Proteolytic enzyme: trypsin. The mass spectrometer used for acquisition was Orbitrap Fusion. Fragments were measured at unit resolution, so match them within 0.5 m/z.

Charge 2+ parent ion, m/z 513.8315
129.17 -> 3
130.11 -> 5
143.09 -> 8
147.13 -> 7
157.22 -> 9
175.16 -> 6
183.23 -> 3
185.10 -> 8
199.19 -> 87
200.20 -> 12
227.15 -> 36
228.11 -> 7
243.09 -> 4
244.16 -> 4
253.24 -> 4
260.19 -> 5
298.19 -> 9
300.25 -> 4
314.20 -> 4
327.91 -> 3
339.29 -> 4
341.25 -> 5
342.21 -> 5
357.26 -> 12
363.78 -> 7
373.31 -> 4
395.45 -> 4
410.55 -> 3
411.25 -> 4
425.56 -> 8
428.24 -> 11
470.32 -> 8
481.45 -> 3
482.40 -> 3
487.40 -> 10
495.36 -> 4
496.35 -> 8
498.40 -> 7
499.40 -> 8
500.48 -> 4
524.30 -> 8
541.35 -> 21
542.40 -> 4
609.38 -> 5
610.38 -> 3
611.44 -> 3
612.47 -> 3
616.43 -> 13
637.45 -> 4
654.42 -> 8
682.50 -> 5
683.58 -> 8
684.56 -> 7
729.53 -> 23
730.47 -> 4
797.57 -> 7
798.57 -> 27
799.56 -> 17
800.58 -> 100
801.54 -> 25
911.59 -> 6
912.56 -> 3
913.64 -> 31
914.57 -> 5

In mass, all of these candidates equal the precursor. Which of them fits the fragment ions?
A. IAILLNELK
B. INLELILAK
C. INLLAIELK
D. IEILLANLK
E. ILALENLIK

E = ILALENLIK.

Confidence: 0.99
Fragment annotation:
- 147.13: y1
- 260.19: y2
- 373.31: y3
- 487.40: y4
- 616.43: y5
- 729.53: y6
- 800.58: y7
- 913.64: y8
- 227.15: b2
- 298.19: b3
- 654.42: b6
- 129.17: y1-H2O
- 130.11: y1-NH3
- 470.32: y4-NH3
- 637.45: b6-NH3
- 199.19: a2
- 730.47: y6 13C
- 801.54: y7 13C
- 914.57: y8 13C